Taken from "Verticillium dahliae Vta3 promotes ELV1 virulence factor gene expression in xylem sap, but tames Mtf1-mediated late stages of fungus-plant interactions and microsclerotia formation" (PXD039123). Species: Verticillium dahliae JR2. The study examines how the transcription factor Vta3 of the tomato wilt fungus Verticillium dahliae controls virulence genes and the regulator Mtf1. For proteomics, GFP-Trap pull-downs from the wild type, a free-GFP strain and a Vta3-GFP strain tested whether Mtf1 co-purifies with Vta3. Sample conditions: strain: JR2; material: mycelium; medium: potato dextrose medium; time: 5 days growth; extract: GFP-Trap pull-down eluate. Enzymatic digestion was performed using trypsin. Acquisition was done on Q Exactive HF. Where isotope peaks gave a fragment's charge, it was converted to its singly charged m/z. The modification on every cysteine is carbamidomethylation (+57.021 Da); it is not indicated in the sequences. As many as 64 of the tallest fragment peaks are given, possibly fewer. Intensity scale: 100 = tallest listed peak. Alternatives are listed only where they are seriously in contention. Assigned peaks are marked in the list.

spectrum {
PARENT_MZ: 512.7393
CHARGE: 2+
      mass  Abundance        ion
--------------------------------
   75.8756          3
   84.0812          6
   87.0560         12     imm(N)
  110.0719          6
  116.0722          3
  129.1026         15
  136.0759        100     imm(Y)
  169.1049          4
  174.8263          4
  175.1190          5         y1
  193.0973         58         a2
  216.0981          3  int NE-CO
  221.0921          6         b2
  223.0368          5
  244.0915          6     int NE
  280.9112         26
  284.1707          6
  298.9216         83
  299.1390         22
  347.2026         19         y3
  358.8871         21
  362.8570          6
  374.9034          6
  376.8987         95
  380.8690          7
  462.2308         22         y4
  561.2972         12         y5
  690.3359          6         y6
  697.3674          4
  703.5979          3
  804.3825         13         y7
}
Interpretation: GYNEVDTAR (near certain)
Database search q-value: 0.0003 | Precursor neutral mass: 1023.464 Da